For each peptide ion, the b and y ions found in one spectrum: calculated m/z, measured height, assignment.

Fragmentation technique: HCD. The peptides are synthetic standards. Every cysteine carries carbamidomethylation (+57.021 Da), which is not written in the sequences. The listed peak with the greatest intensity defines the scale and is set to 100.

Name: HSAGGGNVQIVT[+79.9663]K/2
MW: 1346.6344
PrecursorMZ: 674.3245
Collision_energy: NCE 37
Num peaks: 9
147.113 27 y_1+
225.098 100 b_2+
296.135 15 b_3+
340.659 26 b_8++
581.243 51 b_7+
680.311 45 b_8+
808.370 84 b_9+
921.454 27 b_10+
1020.522 14 b_11+

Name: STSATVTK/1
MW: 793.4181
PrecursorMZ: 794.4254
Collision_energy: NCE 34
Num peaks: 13
147.113 18 y_1+
189.087 19 b_2+
248.160 100 y_2+
276.119 13 b_3+
347.156 20 b_4+
347.229 68 y_3+
448.204 58 b_5+
448.277 61 y_4+
519.314 27 y_5+
547.272 18 b_6+
606.346 37 y_6+
648.320 11 b_7+
707.393 4 y_7+

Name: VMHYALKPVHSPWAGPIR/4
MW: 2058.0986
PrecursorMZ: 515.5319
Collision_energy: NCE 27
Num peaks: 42
175.119 8 y_1+
193.132 12 y_3++
221.642 17 y_4++
231.116 13 b_2+
257.161 5 y_5++
288.203 7 y_2+
368.175 22 b_3+
385.256 28 y_3+
392.883 5 b_10+++
398.727 77 y_7++
406.224 8 y_11+++
421.894 12 b_11+++
422.231 12 b_7++
442.277 82 y_4+
448.923 3 y_12+++
454.245 8 b_12+++
510.772 13 y_9++
513.314 98 y_5+
531.238 7 b_4+
539.950 12 b_14+++
558.957 8 b_15+++
560.307 3 y_10++
564.651 8 y_15+++
588.821 13 b_10++
602.276 20 b_5+
608.833 43 y_11++
610.337 100 y_16+++
632.337 40 b_11++
654.017 40 y_17+++
672.880 7 y_12++
680.863 8 b_12++
699.394 22 y_6+
715.360 27 b_6+
729.422 3 y_13++
764.941 10 y_14++
773.903 13 b_13++
796.446 25 y_7+
809.422 8 b_14++
843.455 2 b_7+
846.473 13 y_15++
883.478 10 y_8+
1020.537 2 y_9+

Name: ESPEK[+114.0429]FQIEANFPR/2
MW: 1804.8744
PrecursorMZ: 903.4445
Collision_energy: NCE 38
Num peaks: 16
175.119 7 y_1+
217.082 1 b_2+
272.172 25 y_2+
314.135 2 b_3+
419.240 11 y_3+
533.283 10 y_4+
604.320 44 y_5+
685.315 3 b_5+
733.363 48 y_6+
795.407 5 y_12++
846.447 48 y_7+
974.505 66 y_8+
1121.574 100 y_9+
1363.712 21 y_10+
1492.754 9 y_11+
1589.807 4 y_12+

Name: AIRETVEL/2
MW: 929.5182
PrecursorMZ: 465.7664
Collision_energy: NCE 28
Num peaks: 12
132.102 53 y_1+
185.128 2 b_2+
261.145 5 y_2+
286.164 3 b_5++
335.698 2 b_6++
341.230 3 b_3+
400.219 3 b_7++
470.272 5 b_4+
571.320 29 b_5+
670.388 85 b_6+
746.404 7 y_6+
799.431 100 b_7+

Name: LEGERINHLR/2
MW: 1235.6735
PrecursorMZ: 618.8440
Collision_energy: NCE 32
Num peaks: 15
175.119 69 y_1+
243.134 13 b_2+
288.203 8 y_2+
404.749 23 y_6++
425.262 5 y_3+
475.246 19 b_8++
497.781 100 y_8++
531.788 9 b_9++
539.305 10 y_4+
562.302 15 y_9++
585.299 6 b_5+
652.389 15 y_5+
812.426 10 b_7+
949.485 15 b_8+
1062.569 23 b_9+

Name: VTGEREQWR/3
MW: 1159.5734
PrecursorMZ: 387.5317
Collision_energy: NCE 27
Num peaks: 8
175.119 3 y_1+
201.123 3 b_2+
387.704 4 y_5++
452.225 1 y_6++
480.736 56 y_7++
489.257 2 y_3+
531.260 100 y_8++
618.299 2 y_4+